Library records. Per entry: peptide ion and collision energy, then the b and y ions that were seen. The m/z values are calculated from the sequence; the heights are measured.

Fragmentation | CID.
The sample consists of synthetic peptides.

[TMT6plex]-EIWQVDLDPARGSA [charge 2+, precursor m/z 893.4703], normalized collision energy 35
359.213 ... 5 (b1+)
472.297 ... 5 (b2+)
558.299 ... 100 (y6+)
657.826 ... 18 (y12++)
658.376 ... 6 (b3+)
673.326 ... 2 (y7+)
714.367 ... 1 (y13++)
776.920 ... 6 (b11++)
786.435 ... 29 (b4+)
805.430 ... 2 (b12++)
848.946 ... 27 (b13++)
901.437 ... 2 (y9+)
1000.530 ... 32 (b6+)
1113.614 ... 4 (b7+)
1128.564 ... 2 (y11+)
1228.641 ... 83 (b8+)
1314.644 ... 5 (y12+)
1427.728 ... 3 (y13+)

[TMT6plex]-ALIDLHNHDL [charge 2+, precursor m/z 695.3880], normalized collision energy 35
301.207 ... 3 (b1+)
384.188 ... 7 (y3+)
414.291 ... 3 (b2+)
446.776 ... 3 (b6++)
498.231 ... 7 (y4+)
503.798 ... 7 (b7++)
527.375 ... 4 (b3+)
545.288 ... 1 (y9++)
572.327 ... 22 (b8++)
629.841 ... 100 (b9++)
635.290 ... 5 (y5+)
642.402 ... 44 (b4+)
748.374 ... 22 (y6+)
755.486 ... 9 (b5+)
863.401 ... 3 (y7+)
892.545 ... 12 (b6+)
976.485 ... 1 (y8+)
1006.588 ... 12 (b7+)
1089.569 ... 3 (y9+)
1143.647 ... 4 (b8+)

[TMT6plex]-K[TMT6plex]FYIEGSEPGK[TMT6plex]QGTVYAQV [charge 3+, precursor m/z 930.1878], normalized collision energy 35
449.284 ... 10 (b3++)
480.245 ... 3 (y4+)
505.826 ... 8 (b4++)
570.347 ... 28 (b5++)
587.428 ... 3 (b1+)
598.858 ... 7 (b6++)
640.364 ... 3 (y10++)
642.374 ... 21 (b7++)
680.361 ... 5 (y6+)
688.890 ... 20 (y11++)
706.895 ... 72 (b8++)
734.497 ... 2 (b2+)
737.383 ... 25 (y7+)
755.421 ... 7 (b9++)
783.932 ... 2 (b10++)
825.438 ... 100 (y14++)
865.441 ... 8 (y8+)
897.560 ... 28 (b3+)
962.561 ... 25 (b11++)
1010.644 ... 5 (b4+)
1026.590 ... 30 (b12++)
1028.033 ... 5 (y17++)
1055.101 ... 8 (b13++)
1105.625 ... 23 (b14++)
1139.687 ... 10 (b5+)
1155.159 ... 62 (b15++)
1196.708 ... 3 (b6+)
1222.699 ... 7 (y9+)
1236.691 ... 43 (b16++)
1272.209 ... 62 (b17++)
1279.721 ... 3 (y10+)
1283.740 ... 5 (b7+)
1336.239 ... 3 (b18++)
1376.774 ... 28 (y11+)
1412.783 ... 30 (b8+)
1649.870 ... 3 (y14+)

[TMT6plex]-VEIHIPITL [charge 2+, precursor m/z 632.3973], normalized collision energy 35
233.150 ... 5 (y2+)
354.716 ... 11 (b4++)
411.258 ... 13 (b5++)
443.286 ... 42 (y4+)
458.281 ... 4 (b2+)
459.784 ... 9 (b6++)
516.326 ... 29 (b7++)
556.370 ... 5 (y5+)
566.850 ... 11 (b8++)
571.365 ... 4 (b3+)
708.424 ... 22 (b4+)
806.513 ... 2 (y7+)
821.508 ... 100 (b5+)

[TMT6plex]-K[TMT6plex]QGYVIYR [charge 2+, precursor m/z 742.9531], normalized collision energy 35
338.182 ... 4 (y2+)
451.266 ... 8 (y3+)
468.289 ... 20 (b4++)
517.824 ... 80 (b5++)
550.335 ... 8 (y4+)
574.366 ... 99 (b6++)
587.428 ... 27 (b1+)
655.897 ... 46 (b7++)
713.398 ... 100 (y5+)
715.487 ... 31 (b2+)
770.420 ... 13 (y6+)
772.508 ... 7 (b3+)
898.478 ... 25 (y7+)
935.571 ... 15 (b4+)
1034.640 ... 17 (b5+)
1147.724 ... 24 (b6+)
1310.787 ... 42 (b7+)

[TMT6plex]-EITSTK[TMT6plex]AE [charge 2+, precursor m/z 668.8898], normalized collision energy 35
359.213 ... 66 (b1+)
472.297 ... 34 (b2+)
559.845 ... 100 (b6++)
573.345 ... 27 (b3+)
576.355 ... 17 (y3+)
595.363 ... 67 (b7++)
677.403 ... 15 (y4+)
761.424 ... 11 (b5+)
764.435 ... 43 (y5+)
865.483 ... 88 (y6+)
978.567 ... 68 (y7+)

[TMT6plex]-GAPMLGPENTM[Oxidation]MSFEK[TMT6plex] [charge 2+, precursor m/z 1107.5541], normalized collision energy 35
358.229 ... 41 (b2+)
376.276 ... 31 (y1+)
455.282 ... 6 (b3+)
505.318 ... 16 (y2+)
586.322 ... 69 (b4+)
652.387 ... 24 (y3+)
699.406 ... 100 (b5+)
729.844 ... 9 (y10++)
739.419 ... 30 (y4+)
756.428 ... 59 (b6+)
758.355 ... 11 (y11++)
814.897 ... 10 (y12++)
853.480 ... 4 (b7+)
870.459 ... 26 (y5+)
880.417 ... 3 (y13++)
928.943 ... 42 (y14++)
964.462 ... 8 (y15++)
982.523 ... 30 (b8+)
1017.495 ... 10 (y6+)
1096.566 ... 7 (b9+)
1118.542 ... 4 (y7+)
1197.614 ... 9 (b10+)
1232.585 ... 20 (y8+)
1344.649 ... 9 (b11+)
1361.628 ... 3 (y9+)
1458.681 ... 23 (y10+)
1475.689 ... 9 (b12+)
1515.702 ... 43 (y11+)
1562.721 ... 2 (b13+)
1628.786 ... 21 (y12+)
1709.790 ... 3 (b14+)
1838.832 ... 11 (b15+)
1856.879 ... 23 (y14+)
1927.917 ... 2 (y15+)

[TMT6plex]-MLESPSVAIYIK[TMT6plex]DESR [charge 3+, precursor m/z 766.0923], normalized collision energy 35
262.151 ... 14 (y2+)
361.211 ... 12 (b1+)
391.194 ... 18 (y3+)
474.295 ... 10 (b2+)
488.785 ... 2 (y6++)
506.221 ... 5 (y4+)
570.317 ... 7 (y7++)
603.337 ... 25 (b3+)
626.859 ... 4 (y8++)
662.377 ... 10 (y9++)
690.369 ... 22 (b4+)
711.911 ... 4 (y10++)
755.427 ... 2 (y11++)
787.422 ... 1 (b5+)
803.954 ... 12 (y12++)
847.470 ... 35 (y13++)
863.478 ... 12 (y5+)
874.454 ... 11 (b6+)
896.028 ... 16 (b12++)
911.991 ... 10 (y14++)
953.542 ... 100 (b13++)
968.533 ... 35 (y15++)
973.523 ... 9 (b7+)
976.562 ... 11 (y6+)
1018.063 ... 74 (b14++)
1044.560 ... 15 (b8+)
1061.579 ... 25 (b15++)
1139.626 ... 17 (y7+)
1157.644 ... 10 (b9+)
1252.710 ... 7 (y8+)
1320.707 ... 2 (b10+)
1323.747 ... 7 (y9+)
1433.791 ... 4 (b11+)
1606.900 ... 2 (y12+)

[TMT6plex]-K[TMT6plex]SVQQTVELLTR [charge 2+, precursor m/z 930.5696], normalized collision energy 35
389.251 ... 2 (y3+)
502.335 ... 22 (y4+)
544.309 ... 2 (y9++)
565.850 ... 17 (b6++)
587.428 ... 27 (b1+)
615.385 ... 18 (b7++)
631.377 ... 6 (y5+)
674.460 ... 7 (b2+)
679.906 ... 100 (b8++)
730.446 ... 5 (y6+)
736.448 ... 61 (b9++)
773.529 ... 10 (b3+)
792.990 ... 17 (b10++)
831.493 ... 9 (y7+)
843.514 ... 17 (b11++)
901.587 ... 14 (b4+)
959.552 ... 5 (y8+)
1029.646 ... 9 (b5+)
1087.611 ... 11 (y9+)
1130.693 ... 6 (b6+)
1186.679 ... 7 (y10+)
1229.762 ... 8 (b7+)
1273.711 ... 27 (y11+)
1358.804 ... 22 (b8+)
1471.888 ... 7 (b9+)
1584.973 ... 5 (b10+)
1686.020 ... 9 (b11+)

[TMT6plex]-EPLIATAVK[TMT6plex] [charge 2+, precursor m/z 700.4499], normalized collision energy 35
324.218 ... 2 (y4++)
359.213 ... 53 (b1+)
376.276 ... 24 (y1+)
456.266 ... 3 (b2+)
472.821 ... 1 (y7++)
475.344 ... 14 (y2+)
521.347 ... 2 (y8++)
546.381 ... 14 (y3+)
569.350 ... 15 (b3+)
647.429 ... 21 (y4+)
682.434 ... 27 (b4+)
718.466 ... 37 (y5+)
753.471 ... 13 (b5+)
831.550 ... 12 (y6+)
854.518 ... 7 (b6+)
925.556 ... 11 (b7+)
944.634 ... 3 (y7+)
1024.624 ... 15 (b8+)
1041.687 ... 100 (y8+)

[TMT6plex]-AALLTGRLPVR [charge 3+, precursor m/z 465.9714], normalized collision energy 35
175.119 ... 25 (y1+)
242.666 ... 1 (y4++)
274.187 ... 2 (y2+)
301.207 ... 4 (b1+)
320.716 ... 1 (y5++)
349.227 ... 4 (y6++)
371.240 ... 25 (y3+)
372.244 ... 17 (b2+)
399.751 ... 4 (y7++)
456.293 ... 7 (y8++)
484.324 ... 24 (y4+)
485.328 ... 50 (b3+)
512.835 ... 2 (y9++)
513.337 ... 23 (b8++)
548.353 ... 11 (y10++)
561.863 ... 31 (b9++)
598.413 ... 38 (b4+)
611.398 ... 100 (b10++)
697.447 ... 1 (y6+)
699.460 ... 5 (b5+)
756.482 ... 4 (b6+)
798.494 ... 1 (y7+)